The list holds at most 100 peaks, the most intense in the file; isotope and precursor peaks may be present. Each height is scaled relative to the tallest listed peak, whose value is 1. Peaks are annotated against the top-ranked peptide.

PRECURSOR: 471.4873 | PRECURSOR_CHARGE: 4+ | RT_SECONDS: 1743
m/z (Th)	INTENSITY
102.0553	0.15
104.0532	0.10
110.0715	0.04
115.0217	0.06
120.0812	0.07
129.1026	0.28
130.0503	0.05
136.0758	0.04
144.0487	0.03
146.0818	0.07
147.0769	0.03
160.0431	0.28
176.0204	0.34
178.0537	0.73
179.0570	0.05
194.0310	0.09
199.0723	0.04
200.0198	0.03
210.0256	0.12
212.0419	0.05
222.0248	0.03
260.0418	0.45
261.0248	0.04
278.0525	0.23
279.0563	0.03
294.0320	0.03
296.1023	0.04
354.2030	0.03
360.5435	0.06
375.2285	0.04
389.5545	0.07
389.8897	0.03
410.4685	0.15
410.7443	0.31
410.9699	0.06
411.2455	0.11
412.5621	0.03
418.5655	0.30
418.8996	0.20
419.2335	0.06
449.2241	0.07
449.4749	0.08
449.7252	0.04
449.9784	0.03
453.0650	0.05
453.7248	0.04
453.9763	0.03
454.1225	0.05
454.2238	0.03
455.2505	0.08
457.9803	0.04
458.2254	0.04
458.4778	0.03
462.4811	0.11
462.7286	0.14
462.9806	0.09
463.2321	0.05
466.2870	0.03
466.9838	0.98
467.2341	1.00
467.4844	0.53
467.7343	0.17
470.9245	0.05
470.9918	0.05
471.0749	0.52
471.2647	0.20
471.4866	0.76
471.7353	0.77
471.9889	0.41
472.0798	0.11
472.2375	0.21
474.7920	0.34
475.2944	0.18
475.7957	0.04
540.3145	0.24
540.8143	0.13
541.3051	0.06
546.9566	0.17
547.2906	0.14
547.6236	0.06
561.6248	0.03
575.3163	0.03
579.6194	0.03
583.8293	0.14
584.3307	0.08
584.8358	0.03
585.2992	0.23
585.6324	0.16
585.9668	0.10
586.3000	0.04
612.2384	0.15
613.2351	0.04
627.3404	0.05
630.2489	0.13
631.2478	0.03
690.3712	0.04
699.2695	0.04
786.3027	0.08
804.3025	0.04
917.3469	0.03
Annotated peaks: y6²⁺ 354.2030; y7²⁺ +L 410.7443; y8²⁺ +K 474.7920; y9²⁺ +M 540.3145; y9³⁺ 360.5435; y10²⁺ +S 583.8293; y10³⁺ 389.5545; y11²⁺ +S 627.3404; y11³⁺ 418.5655; y14³⁺ +NRD 546.9566; y14⁴⁺ 410.4685; y15³⁺ +D 585.2992; b5 630.2489; y6-NH3 690.3712; y10-NH3²⁺ 575.3163; b5-H2O 612.2384; b6-H2O 699.2695; b7-H2O 786.3027; b8-H2O 917.3469; a1 102.0553; prec-H2O⁴⁺ 466.9838; prec-NH3⁴⁺ 467.2341; prec⁴⁺ 471.4866; imm M 104.0532; imm F 120.0812; y10³⁺ 13C 389.8897; y7²⁺ 13C 411.2455; y11³⁺ 13C 418.8996; y11³⁺ 13C2 419.2335; prec-NH3⁴⁺ 13C 467.4844; prec-NH3⁴⁺ 13C2 467.7343; prec⁴⁺ 13C 471.7353; prec⁴⁺ 13C2 471.9889; prec⁴⁺ 13C3 472.2375; y8²⁺ 13C 475.2944; y8²⁺ 13C2 475.7957; y9²⁺ 13C 540.8143; y14³⁺ 13C 547.2906; y14³⁺ 13C2 547.6236; y10²⁺ 13C 584.3307; y10²⁺ 13C2 584.8358; y15³⁺ 13C 585.6324; y15³⁺ 13C2 585.9668; y15³⁺ 13C3 586.3000; b5 13C 631.2478
Interpretation: EDNRDSSMKLSFRARA
Reliability: very high, 99%
Molecular formula: C76H127N27O27S
Intensity explained: 63%
Backbone bonds with an ion: 8 of 15
Organism: Homo sapiens
Neutral mass: 1881.920 Da
Residues the ladder does not order: N3-D5, S11-A16

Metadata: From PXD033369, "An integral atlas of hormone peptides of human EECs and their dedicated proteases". The biological source of the sample is Homo sapiens. No protease was added before measurement. The mass spectrometer used for acquisition was Orbitrap Exploris 480.